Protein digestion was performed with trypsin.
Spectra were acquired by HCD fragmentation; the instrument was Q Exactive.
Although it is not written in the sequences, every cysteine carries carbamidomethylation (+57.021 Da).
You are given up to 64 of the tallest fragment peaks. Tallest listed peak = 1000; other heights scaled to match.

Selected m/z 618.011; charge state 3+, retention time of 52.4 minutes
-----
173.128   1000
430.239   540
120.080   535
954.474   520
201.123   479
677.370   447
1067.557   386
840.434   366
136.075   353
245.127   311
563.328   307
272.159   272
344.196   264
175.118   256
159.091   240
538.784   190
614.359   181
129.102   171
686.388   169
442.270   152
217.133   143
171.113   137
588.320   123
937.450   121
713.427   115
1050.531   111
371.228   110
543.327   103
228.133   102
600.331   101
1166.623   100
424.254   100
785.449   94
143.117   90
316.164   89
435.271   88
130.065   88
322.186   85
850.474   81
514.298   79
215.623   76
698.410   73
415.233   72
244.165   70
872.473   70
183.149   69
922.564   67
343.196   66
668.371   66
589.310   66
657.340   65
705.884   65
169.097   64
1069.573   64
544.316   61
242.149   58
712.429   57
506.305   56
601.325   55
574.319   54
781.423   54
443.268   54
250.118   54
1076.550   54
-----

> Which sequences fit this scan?
TVAVAPFVLNYNGALFR
Match confidence: 99%

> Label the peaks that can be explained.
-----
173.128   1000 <a2>
430.239   540 <n/a>
120.080   535 <Imm-F>
954.474   520 <y8>
201.123   479 <b2>
677.370   447 <y6>
1067.557   386 <y9>
840.434   366 <y7>
136.075   353 <Imm-Y>
245.127   311 <internal PF>
563.328   307 <y5>
272.159   272 <b3>
344.196   264 <internal PFV>
175.118   256 <y1>
159.091   240 <n/a>
538.784   190 <n/a>
614.359   181 <n/a>
129.102   171 <n/a>
686.388   169 <b7>
442.270   152 <b5>
217.133   143 <internal PF-28>
171.113   137 <internal VA>
588.320   123 <n/a>
937.450   121 <y8-17>
713.427   115 <n/a>
1050.531   111 <y9-17>
371.228   110 <b4>
543.327   103 <n/a>
228.133   102 <internal LN>
600.331   101 <n/a>
1166.623   100 <y10>
424.254   100 <b5-18>
785.449   94 <b8>
143.117   90 <internal VA-28>
316.164   89 <internal APF>
435.271   88 <y3>
130.065   88 <n/a>
322.186   85 <y2>
850.474   81 <n/a>
514.298   79 <n/a>
215.623   76 <n/a>
698.410   73 <n/a>
415.233   72 <internal VAPF>
244.165   70 <a3>
872.473   70 <n/a>
183.149   69 <n/a>
922.564   67 <n/a>
343.196   66 <n/a>
668.371   66 <b7-18>
589.310   66 <n/a>
657.340   65 <n/a>
705.884   65 <y12^2+>
169.097   64 <internal AP>
1069.573   64 <n/a>
544.316   61 <n/a>
242.149   58 <internal AVA>
712.429   57 <n/a>
506.305   56 <y4>
601.325   55 <n/a>
574.319   54 <n/a>
781.423   54 <n/a>
443.268   54 <n/a>
250.118   54 <n/a>
1076.550   54 <n/a>
-----

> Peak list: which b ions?
b2, b3, b4, b5, b7 and b8.

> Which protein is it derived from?
Protein LPA3 (LPA3, Q8H0W0), residues 265 to 281 (shared; other genes: 1).